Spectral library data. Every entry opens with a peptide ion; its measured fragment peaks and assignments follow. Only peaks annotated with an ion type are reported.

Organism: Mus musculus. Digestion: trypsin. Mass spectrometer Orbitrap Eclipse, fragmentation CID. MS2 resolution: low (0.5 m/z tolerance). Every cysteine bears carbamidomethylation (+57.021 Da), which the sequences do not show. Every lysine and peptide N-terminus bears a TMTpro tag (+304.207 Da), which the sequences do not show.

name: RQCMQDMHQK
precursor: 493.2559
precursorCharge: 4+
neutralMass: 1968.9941
msms:
  - [424.4, 476, "y4 2+"]
  - [451.4, 121, "y1"]
  - [452.5, 14, "y1 iso1"]
  - [464.7, 82, "b8 3+"]
  - [562.5, 999, "b6 2+"]
  - [579.6, 153, "y2"]
  - [628.0, 195, "b7 2+"]
  - [682.5, 31, "y8-H2O 2+"]
  - [696.5, 150, "b8 2+"]
Posterior probability: 99%

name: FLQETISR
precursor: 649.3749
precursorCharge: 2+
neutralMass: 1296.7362
msms:
  - [452.2, 470, "b1"]
  - [453.1, 124, "b1 iso1"]
  - [476.4, 772, "y4"]
  - [565.4, 553, "b2"]
  - [605.3, 126, "y5"]
  - [640.5, 618, "parent-H2O 2+"]
  - [693.4, 332, "b3"]
  - [733.5, 194, "y6"]
  - [822.5, 999, "b4"]
  - [846.5, 478, "y7"]
  - [847.4, 224, "y7 iso1"]
  - [905.6, 335, "b5-H2O"]
  - [923.5, 443, "b5"]
  - [1018.5, 407, "b6-H2O"]
  - [1019.5, 107, "b6-H2O iso1"]
  - [1036.6, 428, "b6"]
  - [1105.6, 105, "b7-H2O"]
  - [1123.6, 366, "b7"]
  - [1124.5, 171, "b7 iso1"]
Posterior probability: 99%

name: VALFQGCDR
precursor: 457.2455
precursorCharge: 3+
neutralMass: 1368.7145
msms:
  - [290.2, 20, "y2"]
  - [309.4, 121, "y5-H2O 2+"]
  - [318.2, 227, "y5 2+"]
  - [368.3, 617, "b4 2+"]
  - [391.8, 370, "y6 2+"]
  - [404.3, 23, "b1"]
  - [432.5, 260, "b5 2+"]
  - [439.4, 27, "y7-H2O 2+"]
  - [448.4, 74, "y7 2+"]
  - [450.3, 67, "y3"]
  - [475.5, 186, "b2"]
  - [507.3, 782, "y4"]
  - [588.5, 999, "b3"]
  - [598.3, 45, "b8 2+"]
  - [635.5, 424, "y5"]
  - [735.7, 221, "b4"]
  - [782.3, 65, "y6"]
  - [783.2, 18, "y6 iso1"]
Posterior probability: 99%

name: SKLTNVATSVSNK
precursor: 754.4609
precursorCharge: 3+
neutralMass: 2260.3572
msms:
  - [451.5, 153, "y1"]
  - [469.4, 80, "b3 2+"]
  - [519.8, 74, "b4 2+"]
  - [565.5, 250, "y2"]
  - [576.9, 207, "b5 2+"]
  - [612.4, 121, "y9 2+"]
  - [626.5, 855, "b6 2+"]
  - [635.4, 63, "y3-NH3"]
  - [652.5, 847, "y3"]
  - [661.8, 780, "b7 2+"]
  - [703.6, 147, "b8-H2O 2+"]
  - [712.5, 709, "b8 2+"]
  - [719.4, 63, "y11 2+"]
  - [796.6, 999, "a2"]
  - [805.4, 222, "b10 2+"]
  - [838.6, 291, "y5"]
  - [849.0, 247, "b11 2+"]
  - [897.0, 104, "b12-H2O 2+"]
  - [939.6, 286, "y6"]
  - [940.4, 74, "y6 iso1"]
  - [1010.6, 299, "y7"]
  - [1109.6, 49, "y8"]
  - [1322.9, 46, "b7"]
Posterior probability: 99%

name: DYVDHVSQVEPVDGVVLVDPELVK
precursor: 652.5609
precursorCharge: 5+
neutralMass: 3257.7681
msms:
  - [275.8, 80, "y2 2+"]
  - [445.6, 239, "y5 2+"]
  - [451.4, 999, "y1"]
  - [452.5, 120, "y1 iso1"]
  - [503.0, 111, "y6 2+"]
  - [550.7, 457, "y2"]
  - [609.2, 508, "y8 2+"]
  - [663.6, 43, "y3"]
  - [674.5, 123, "b9 2+"]
  - [739.2, 810, "b10 2+"]
  - [793.9, 72, "y12 2+"]
  - [837.3, 255, "b12 2+"]
  - [889.6, 98, "y5"]
  - [892.3, 84, "y14 2+"]
  - [894.4, 56, "b13 2+"]
  - [923.0, 530, "b14 2+"]
  - [963.8, 108, "b15-H2O 2+"]
  - [972.5, 292, "b15 2+"]
  - [1022.3, 217, "b16 2+"]
  - [1078.9, 62, "b17 2+"]
  - [1128.6, 208, "b18 2+"]
  - [1185.6, 75, "b19 2+"]
Posterior probability: 99%